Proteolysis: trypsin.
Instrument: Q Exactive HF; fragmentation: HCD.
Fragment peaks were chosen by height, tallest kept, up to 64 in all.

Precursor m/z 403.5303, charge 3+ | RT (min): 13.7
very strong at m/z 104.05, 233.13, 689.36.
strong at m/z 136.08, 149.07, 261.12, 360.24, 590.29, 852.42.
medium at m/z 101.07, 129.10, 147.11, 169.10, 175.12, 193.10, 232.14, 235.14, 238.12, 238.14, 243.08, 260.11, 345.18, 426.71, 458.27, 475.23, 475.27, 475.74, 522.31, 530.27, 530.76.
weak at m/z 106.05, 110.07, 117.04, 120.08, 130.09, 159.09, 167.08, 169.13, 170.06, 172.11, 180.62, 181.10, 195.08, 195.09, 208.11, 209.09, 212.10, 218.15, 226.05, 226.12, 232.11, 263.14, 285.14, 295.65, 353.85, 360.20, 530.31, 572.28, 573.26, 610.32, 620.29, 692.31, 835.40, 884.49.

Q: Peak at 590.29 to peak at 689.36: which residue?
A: The gap amounts to 99.07; the matching residue is valine (V) at residue mass 99.07.

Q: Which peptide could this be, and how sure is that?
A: MQPYVDDKGR
Probability correct: 0.99

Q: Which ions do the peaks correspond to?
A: immonium Q (101.07), immonium M (104.05), immonium Y (136.08), y(3)-NH3++ (172.11), y(1) (175.12), y(3)++ (180.62), internal QP (226.12), a(2) (232.11), y(2) (232.14), internal PY-CO (233.13), internal YV-CO (235.14), y(4)++ (238.14), b(2)-NH3 (243.08), b(2) (260.11), internal PY (261.12), internal YV (263.14), y(5)++ (295.65), y(6)++ (345.18), y(3) (360.24), y(7)++ (426.71), y(4) (475.27), y(9)-H2O++ (530.27), y(9)-NH3++ (530.76), y(5)-H2O (572.28), y(5)-NH3 (573.26), y(5) (590.29), y(6) (689.36), y(7)-NH3 (835.40), y(7) (852.42)

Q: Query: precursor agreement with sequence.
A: The error is +2.9 ppm, given a calculated m/z of 403.5291.

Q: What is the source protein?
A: Spectrin alpha chain, non-erythrocytic 1-like (LOC116308157, A0A6P8J9G7, Actinia tenebrosa), residues 2386 to 2395.

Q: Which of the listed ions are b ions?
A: b2.